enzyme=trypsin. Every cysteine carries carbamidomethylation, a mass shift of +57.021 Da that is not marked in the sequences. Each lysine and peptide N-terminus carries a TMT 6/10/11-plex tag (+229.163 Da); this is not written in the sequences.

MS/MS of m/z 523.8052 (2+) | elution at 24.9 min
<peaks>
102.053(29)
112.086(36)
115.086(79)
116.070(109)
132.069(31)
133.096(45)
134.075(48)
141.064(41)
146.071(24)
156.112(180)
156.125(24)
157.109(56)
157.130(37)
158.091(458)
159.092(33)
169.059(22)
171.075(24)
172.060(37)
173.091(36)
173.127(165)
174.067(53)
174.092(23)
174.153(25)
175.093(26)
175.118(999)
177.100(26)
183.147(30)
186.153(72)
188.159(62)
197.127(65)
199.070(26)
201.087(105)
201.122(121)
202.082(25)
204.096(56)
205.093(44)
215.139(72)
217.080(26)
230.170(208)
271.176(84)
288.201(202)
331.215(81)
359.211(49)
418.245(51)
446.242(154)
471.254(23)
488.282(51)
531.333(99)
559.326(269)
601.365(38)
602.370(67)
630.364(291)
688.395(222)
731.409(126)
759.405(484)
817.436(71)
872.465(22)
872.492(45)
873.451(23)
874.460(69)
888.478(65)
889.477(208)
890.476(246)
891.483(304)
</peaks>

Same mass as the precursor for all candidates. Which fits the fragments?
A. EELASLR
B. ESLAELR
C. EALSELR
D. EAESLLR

B fits best.

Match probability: 0.95
Explained peaks: 102.053: immonium E, 112.086: immonium R-17, 157.109: y_1-18, 158.091: y_1-17, 159.092: y_1-17 iso1, 173.091: int AE-28, 173.127: int SL-28, 175.118: y_1, 201.087: int AE, 201.122: int SL, 230.170: whole tag, 271.176: y_2-17, 288.201: y_2, 331.215: a_1, 359.211: b_1, 418.245: a_2, 446.242: b_2, 471.254: y_4-17, 488.282: y_4, 531.333: a_3, 559.326: b_3, 601.365: y_5, 602.370: a_4, 630.364: b_4, 688.395: y_6, 731.409: a_5, 759.405: b_5, 872.492: b_6